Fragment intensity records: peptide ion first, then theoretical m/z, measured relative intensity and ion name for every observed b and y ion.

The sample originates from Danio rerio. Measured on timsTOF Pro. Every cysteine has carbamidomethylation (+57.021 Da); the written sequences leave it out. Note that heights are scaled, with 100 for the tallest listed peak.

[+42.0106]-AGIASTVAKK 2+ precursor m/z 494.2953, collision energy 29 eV
- productMz 704.430; RelativeIntensity 100; ann y7
- productMz 633.393; RelativeIntensity 64; ann y6
- productMz 275.208; RelativeIntensity 50; ann y2
- productMz 346.245; RelativeIntensity 48; ann y3
- productMz 284.160; RelativeIntensity 22; ann b3
- productMz 355.198; RelativeIntensity 21; ann b4
- productMz 874.536; RelativeIntensity 20; ann y9
- productMz 445.313; RelativeIntensity 18; ann y4
- productMz 546.361; RelativeIntensity 18; ann y5
- productMz 543.277; RelativeIntensity 16; ann b6
- productMz 642.346; RelativeIntensity 13; ann b7
- productMz 817.514; RelativeIntensity 7; ann y8
- productMz 442.230; RelativeIntensity 4; ann b5

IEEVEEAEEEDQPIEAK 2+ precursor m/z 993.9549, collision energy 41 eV
- productMz 471.245; RelativeIntensity 100; ann b4
- productMz 372.177; RelativeIntensity 87; ann b3
- productMz 557.329; RelativeIntensity 69; ann y5
- productMz 347.193; RelativeIntensity 67; ann y3
- productMz 929.410; RelativeIntensity 57; ann b8
- productMz 1058.452; RelativeIntensity 48; ann b9
- productMz 243.134; RelativeIntensity 42; ann b2
- productMz 685.388; RelativeIntensity 38; ann y6
- productMz 929.457; RelativeIntensity 36; ann y8
- productMz 729.330; RelativeIntensity 29; ann b6
- productMz 800.367; RelativeIntensity 29; ann b7
- productMz 800.415; RelativeIntensity 29; ann y7
- productMz 600.288; RelativeIntensity 25; ann b5
- productMz 460.277; RelativeIntensity 22; ann y4
- productMz 1058.500; RelativeIntensity 20; ann y9
- productMz 1187.543; RelativeIntensity 20; ann y10
- productMz 1302.522; RelativeIntensity 15; ann b11
- productMz 1187.495; RelativeIntensity 9; ann b10
- productMz 1516.665; RelativeIntensity 8; ann y13
- productMz 1258.580; RelativeIntensity 8; ann y11

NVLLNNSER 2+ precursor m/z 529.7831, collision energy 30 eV
- productMz 732.363; RelativeIntensity 100; ann y6
- productMz 845.448; RelativeIntensity 73; ann y7
- productMz 505.237; RelativeIntensity 43; ann y4
- productMz 214.119; RelativeIntensity 38; ann b2
- productMz 327.203; RelativeIntensity 38; ann b3
- productMz 619.279; RelativeIntensity 29; ann y5
- productMz 391.194; RelativeIntensity 24; ann y3
- productMz 884.447; RelativeIntensity 19; ann b8
- productMz 554.330; RelativeIntensity 18; ann b5
- productMz 944.516; RelativeIntensity 16; ann y8

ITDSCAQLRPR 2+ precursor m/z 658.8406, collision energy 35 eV
- productMz 272.172; RelativeIntensity 100; ann y2
- productMz 900.483; RelativeIntensity 88; ann y7
- productMz 740.453; RelativeIntensity 64; ann y6
- productMz 330.166; RelativeIntensity 45; ann b3
- productMz 669.415; RelativeIntensity 45; ann y5
- productMz 577.229; RelativeIntensity 37; ann b5

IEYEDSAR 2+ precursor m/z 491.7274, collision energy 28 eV
- productMz 333.188; RelativeIntensity 100; ann y3
- productMz 535.240; RelativeIntensity 85; ann b4
- productMz 243.134; RelativeIntensity 59; ann b2
- productMz 577.258; RelativeIntensity 48; ann y5
- productMz 246.156; RelativeIntensity 41; ann y2
- productMz 740.321; RelativeIntensity 11; ann y6
- productMz 869.364; RelativeIntensity 10; ann y7
- productMz 406.197; RelativeIntensity 9; ann b3
- productMz 448.215; RelativeIntensity 8; ann y4

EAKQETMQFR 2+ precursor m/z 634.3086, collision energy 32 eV
- productMz 682.334; RelativeIntensity 100; ann y5
- productMz 811.377; RelativeIntensity 75; ann y6
- productMz 450.246; RelativeIntensity 73; ann y3
- productMz 586.283; RelativeIntensity 52; ann b5
- productMz 939.435; RelativeIntensity 43; ann y7
- productMz 581.286; RelativeIntensity 41; ann y4
- productMz 457.241; RelativeIntensity 39; ann b4
- productMz 687.331; RelativeIntensity 39; ann b6

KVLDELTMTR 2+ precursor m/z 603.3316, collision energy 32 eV
- productMz 621.339; RelativeIntensity 100; ann y5
- productMz 978.492; RelativeIntensity 80; ann y8
- productMz 228.171; RelativeIntensity 67; ann b2
- productMz 865.408; RelativeIntensity 56; ann y7
- productMz 276.167; RelativeIntensity 52; ann y2
- productMz 750.381; RelativeIntensity 45; ann y6
- productMz 508.255; RelativeIntensity 32; ann y4
- productMz 698.408; RelativeIntensity 31; ann b6
- productMz 407.207; RelativeIntensity 24; ann y3
- productMz 585.324; RelativeIntensity 10; ann b5
- productMz 799.456; RelativeIntensity 10; ann b7
- productMz 1077.561; RelativeIntensity 10; ann y9
- productMz 456.282; RelativeIntensity 9; ann b4

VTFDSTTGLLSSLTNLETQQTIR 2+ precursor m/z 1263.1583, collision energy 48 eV
- productMz 746.416; RelativeIntensity 100; ann y6
- productMz 389.251; RelativeIntensity 86; ann y3
- productMz 1316.717; RelativeIntensity 82; ann y11
- productMz 517.309; RelativeIntensity 80; ann y4
- productMz 752.346; RelativeIntensity 75; ann b7
- productMz 1122.568; RelativeIntensity 51; ann b11
- productMz 988.542; RelativeIntensity 45; ann y8
- productMz 645.368; RelativeIntensity 43; ann y5
- productMz 1203.633; RelativeIntensity 43; ann y10
- productMz 463.219; RelativeIntensity 41; ann b4
- productMz 875.458; RelativeIntensity 22; ann y7
- productMz 1035.536; RelativeIntensity 22; ann b10
- productMz 1102.585; RelativeIntensity 20; ann y9
- productMz 809.368; RelativeIntensity 18; ann b8
- productMz 922.452; RelativeIntensity 18; ann b9